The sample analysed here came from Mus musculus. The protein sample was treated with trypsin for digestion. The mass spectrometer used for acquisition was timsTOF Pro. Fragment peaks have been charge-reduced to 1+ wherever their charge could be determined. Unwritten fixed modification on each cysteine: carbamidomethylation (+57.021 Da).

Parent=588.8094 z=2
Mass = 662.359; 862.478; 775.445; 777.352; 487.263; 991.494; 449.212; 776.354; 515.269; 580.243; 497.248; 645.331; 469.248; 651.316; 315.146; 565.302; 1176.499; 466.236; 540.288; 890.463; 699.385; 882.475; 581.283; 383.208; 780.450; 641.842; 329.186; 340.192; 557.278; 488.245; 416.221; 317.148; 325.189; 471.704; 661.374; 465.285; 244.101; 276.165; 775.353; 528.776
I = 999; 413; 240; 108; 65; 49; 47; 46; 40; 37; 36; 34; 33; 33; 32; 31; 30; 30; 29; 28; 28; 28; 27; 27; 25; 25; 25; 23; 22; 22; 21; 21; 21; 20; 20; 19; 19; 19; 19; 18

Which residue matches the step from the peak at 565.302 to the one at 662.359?
That is a gap of 97.057, so it matches proline (P) (residue mass 97.053).

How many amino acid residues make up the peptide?
A total of 10 residues.

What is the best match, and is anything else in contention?
AGWSLPVQYR [0.99]

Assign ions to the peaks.
  315.146 b3
  325.189 internal-PVQ
  449.212 y3-NH3
  466.236 y3
  487.263 a5
  497.248 b5-H2O
  515.269 b5
  565.302 y4
  645.331 y5-NH3
  662.359 y5
  775.445 y6
  862.478 y7

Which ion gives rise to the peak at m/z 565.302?
Peak m/z 565.302 -> y4: the last 4 residues (VQYR), charge 1+.